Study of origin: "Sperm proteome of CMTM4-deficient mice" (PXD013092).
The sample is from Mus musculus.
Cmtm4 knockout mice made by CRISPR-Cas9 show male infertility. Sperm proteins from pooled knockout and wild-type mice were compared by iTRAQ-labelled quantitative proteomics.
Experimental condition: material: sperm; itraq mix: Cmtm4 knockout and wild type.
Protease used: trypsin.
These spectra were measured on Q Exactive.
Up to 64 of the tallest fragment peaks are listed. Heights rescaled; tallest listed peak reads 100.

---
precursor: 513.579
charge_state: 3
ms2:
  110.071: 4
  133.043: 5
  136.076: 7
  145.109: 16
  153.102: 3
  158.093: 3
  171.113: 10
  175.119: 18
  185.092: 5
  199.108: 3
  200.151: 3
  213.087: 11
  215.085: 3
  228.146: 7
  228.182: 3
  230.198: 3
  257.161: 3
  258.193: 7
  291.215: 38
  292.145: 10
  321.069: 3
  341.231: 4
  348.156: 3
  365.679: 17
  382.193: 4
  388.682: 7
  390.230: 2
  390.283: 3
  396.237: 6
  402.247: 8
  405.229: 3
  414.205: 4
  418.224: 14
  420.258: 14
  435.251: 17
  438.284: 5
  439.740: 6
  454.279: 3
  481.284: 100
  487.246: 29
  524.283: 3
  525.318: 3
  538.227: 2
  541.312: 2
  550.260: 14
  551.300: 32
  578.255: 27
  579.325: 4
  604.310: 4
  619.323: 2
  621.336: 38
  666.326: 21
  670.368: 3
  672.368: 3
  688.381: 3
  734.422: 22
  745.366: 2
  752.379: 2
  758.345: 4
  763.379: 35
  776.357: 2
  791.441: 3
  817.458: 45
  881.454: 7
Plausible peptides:
  (+144.10)-IC(+57.02)C(+57.02)PTPDMEK(+144.10) [0.99]
Mods: an iTRAQ 4-plex tag on the N-terminus, carbamidomethylation on C2, carbamidomethylation on C3 and an iTRAQ 4-plex tag on K10 | Formula: C58[13C]6H107N15[15N]2O20S3 | Calculated mass: 1537.7182 Da | Backbone bonds with an ion: 8 of 9 | Precursor neutral mass: 1537.715 Da
Peak annotations:
ion	m/z
y1	291.215
y2	420.258
y3	551.300
y4	666.326
y5	763.379
y5^2	382.193
b1	258.193
b2	418.224
b3	578.255
b5	776.357
y2-H2O	402.247
y5-H2O	745.366
b5-H2O	758.345
a1	230.198
a2	390.230
a3	550.260
immonium C(cam)	133.043
cleaved tag	145.109